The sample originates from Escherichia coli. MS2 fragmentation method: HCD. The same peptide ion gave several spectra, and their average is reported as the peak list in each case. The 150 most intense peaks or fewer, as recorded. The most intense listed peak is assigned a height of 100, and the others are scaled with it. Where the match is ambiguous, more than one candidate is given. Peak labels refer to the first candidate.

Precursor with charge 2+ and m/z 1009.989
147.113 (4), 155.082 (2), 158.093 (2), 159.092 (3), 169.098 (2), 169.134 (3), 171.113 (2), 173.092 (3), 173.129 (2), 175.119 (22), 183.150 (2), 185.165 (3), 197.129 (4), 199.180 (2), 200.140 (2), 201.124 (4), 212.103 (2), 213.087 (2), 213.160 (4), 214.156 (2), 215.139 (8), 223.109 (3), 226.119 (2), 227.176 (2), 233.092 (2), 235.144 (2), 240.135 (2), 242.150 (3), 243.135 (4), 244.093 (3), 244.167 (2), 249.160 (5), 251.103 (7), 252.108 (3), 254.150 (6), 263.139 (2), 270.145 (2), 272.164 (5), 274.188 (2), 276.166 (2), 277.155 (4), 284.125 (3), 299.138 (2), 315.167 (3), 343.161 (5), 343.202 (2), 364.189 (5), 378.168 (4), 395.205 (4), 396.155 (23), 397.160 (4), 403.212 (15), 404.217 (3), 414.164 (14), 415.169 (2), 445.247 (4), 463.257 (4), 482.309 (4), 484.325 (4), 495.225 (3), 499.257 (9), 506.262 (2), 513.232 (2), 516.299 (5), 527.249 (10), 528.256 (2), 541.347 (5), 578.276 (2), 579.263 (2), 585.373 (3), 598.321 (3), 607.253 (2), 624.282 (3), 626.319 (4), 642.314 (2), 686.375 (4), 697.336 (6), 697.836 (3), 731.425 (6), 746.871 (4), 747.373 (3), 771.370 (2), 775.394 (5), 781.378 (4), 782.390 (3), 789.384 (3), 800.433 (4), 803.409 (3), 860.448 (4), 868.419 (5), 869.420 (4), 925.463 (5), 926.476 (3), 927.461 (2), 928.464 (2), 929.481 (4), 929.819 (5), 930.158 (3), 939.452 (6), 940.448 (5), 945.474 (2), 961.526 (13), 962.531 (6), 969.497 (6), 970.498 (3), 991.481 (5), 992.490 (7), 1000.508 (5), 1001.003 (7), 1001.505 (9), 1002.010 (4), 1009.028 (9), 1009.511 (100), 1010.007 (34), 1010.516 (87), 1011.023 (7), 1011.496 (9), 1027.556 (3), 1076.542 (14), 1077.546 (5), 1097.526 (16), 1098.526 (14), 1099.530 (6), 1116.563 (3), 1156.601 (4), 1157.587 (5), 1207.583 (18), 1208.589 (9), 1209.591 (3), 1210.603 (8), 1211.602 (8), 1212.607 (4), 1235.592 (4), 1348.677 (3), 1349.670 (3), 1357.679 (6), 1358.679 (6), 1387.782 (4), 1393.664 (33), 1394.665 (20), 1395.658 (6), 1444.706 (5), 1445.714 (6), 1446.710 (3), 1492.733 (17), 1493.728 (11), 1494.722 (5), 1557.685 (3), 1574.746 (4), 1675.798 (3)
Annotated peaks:
158.09: y1-NH3
159.09: imm W
175.12: y1
185.17: internal IV-CO
213.16: internal IV
223.11: a2
233.09: b2-H2O
249.16: internal YI-CO
251.10: b2
252.11: b2 13C
277.16: internal YI
364.19: internal SYI
396.16: b3-H2O
397.16: b3-H2O 13C
403.21: y3
404.22: y3 13C
414.16: b3
415.17: b3 13C
463.26: internal SYIV
499.26: a4
516.30: y4
527.25: b4
528.26: b4 13C
598.32: a5
626.32: b5
697.34: y11++
697.84: y11++ 13C
731.43: y6
746.87: y12++
747.37: y12++ 13C
803.41: y13++
928.46: y15++
961.53: y8
962.53: y8 13C
1076.54: y9
1077.55: y9 13C
1207.58: y10
1208.59: y10 13C
1209.59: y10 13C2
1393.66: y11
1394.67: y11 13C
1395.66: y11 13C2
1492.73: y12
1493.73: y12 13C
1494.72: y12 13C2
Candidates:
1) YSYIVWMDTESKLPMR | very strong
Modifications: none | Molecular formula: C92H139N21O26S2 | Calculated monoisotopic mass: 2017.9642 Da | Matched intensity: 36% | Cleavages seen: 12 of 15 | Organism: Escherichia coli